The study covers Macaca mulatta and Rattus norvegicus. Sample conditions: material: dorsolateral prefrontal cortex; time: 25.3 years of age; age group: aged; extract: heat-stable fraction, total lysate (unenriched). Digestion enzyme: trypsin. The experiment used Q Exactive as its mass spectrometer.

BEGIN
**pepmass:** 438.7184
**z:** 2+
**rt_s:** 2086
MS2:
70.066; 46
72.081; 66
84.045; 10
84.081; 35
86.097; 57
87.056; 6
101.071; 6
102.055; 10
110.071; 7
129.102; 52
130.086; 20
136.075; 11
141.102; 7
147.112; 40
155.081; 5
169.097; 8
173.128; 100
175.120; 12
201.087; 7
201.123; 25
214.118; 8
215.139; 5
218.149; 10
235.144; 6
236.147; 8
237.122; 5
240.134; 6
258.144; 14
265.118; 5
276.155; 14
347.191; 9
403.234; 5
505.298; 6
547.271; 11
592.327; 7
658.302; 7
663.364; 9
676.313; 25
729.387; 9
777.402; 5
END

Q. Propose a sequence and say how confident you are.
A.
#1 SLEAEEAK, 0.99

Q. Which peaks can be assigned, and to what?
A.
* 84.045 = imm E-H2O
* 84.081 = imm K-NH3
* 86.097 = imm L/I
* 102.055 = imm E
* 129.102 = y1-H2O
* 130.086 = y1-NH3
* 147.112 = y1
* 173.128 = a2
* 201.087 = internal EA
* 201.123 = b2
* 218.149 = y2
* 347.191 = y3
* 547.271 = y5
* 658.302 = y6-H2O
* 676.313 = y6